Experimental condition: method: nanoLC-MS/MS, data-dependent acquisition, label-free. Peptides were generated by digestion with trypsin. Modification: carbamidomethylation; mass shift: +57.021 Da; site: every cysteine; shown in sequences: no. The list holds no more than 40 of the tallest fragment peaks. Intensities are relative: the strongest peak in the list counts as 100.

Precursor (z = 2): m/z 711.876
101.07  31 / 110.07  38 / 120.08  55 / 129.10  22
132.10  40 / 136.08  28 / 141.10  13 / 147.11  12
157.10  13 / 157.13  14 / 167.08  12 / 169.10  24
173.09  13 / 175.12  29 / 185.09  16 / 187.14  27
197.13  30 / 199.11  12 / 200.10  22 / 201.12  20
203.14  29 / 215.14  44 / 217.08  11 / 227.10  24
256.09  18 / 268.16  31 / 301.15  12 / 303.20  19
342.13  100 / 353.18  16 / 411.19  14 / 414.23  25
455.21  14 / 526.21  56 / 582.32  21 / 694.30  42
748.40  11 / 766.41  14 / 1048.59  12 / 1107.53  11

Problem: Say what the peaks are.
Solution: y1 +L (132.10); y2 +A (203.14); b2 +LT (215.14); b4 +AQ (414.23); b6 +PA (582.32); b8 +PS (766.41); b11 +PED (1107.53); b2-H2O (197.13); b3-H2O (268.16); b8-H2O (748.40); a2 (187.14); int TAQ (301.15); int PED (342.13); int PAPS (353.18); int PSPE (411.19); int PEDL (455.21); int PSPED (526.21); imm(Q) (101.07)

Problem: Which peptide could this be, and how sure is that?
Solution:
#1 LTAQPAPSPEDLAL, 99%